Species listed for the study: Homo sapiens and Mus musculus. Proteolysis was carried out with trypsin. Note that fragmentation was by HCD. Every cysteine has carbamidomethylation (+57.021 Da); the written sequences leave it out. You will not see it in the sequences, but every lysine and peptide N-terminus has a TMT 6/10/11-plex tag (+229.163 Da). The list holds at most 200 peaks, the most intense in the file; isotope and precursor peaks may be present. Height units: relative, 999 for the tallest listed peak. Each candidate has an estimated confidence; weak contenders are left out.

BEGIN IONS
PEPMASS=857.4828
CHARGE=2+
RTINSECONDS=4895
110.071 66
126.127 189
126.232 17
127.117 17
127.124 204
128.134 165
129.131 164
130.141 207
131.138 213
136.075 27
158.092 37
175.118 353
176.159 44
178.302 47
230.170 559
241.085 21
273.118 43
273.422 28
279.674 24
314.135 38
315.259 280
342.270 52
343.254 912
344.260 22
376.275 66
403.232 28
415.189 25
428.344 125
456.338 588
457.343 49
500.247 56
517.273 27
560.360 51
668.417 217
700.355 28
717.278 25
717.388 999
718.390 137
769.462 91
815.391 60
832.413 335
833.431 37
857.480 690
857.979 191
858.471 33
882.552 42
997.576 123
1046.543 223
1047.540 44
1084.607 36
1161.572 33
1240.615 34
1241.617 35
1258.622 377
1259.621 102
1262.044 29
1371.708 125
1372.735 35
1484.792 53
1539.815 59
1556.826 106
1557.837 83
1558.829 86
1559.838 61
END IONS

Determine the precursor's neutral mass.
Evaluating 2 × (m/z − 1.00728) gives 1712.951 Da.

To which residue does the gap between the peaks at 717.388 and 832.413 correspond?
Observed 115.025, residue mass 115.027, matched to asparagine (N) with deamidation.

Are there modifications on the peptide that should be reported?
Yes. Present: deamidation on N7.

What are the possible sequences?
{"LLPDTIN[+0.9840]SINLDR": "confident, 99%"}

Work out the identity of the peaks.
126.127 (reporter), 127.124 (reporter), 128.134 (reporter), 129.131 (reporter), 130.141 (reporter), 131.138 (reporter), 158.092 (y1-NH3), 175.118 (y1), 230.170 (whole tag), 273.118 (y2-NH3), 314.135 (int PDT), 315.259 (a1), 343.254 (b1), 344.260 (b1 iso1), 403.232 (y3), 428.344 (a2), 456.338 (b2), 457.343 (b2 iso1), 500.247 (y4-NH3), 517.273 (y4), 668.417 (b4), 700.355 (y6-NH3), 717.388 (y6), 718.390 (y6 iso1), 769.462 (b5), 815.391 (y7-NH3), 832.413 (y7), 857.480 (precursor²⁺), 857.979 (precursor²⁺ iso1), 882.552 (b6), 997.576 (b7), 1046.543 (y9), 1047.540 (y9 iso1), 1084.607 (b8), 1161.572 (y10), 1240.615 (y11-H2O), 1241.617 (y11-H2O iso1), 1258.622 (y11), 1259.621 (y11 iso1), 1371.708 (y12)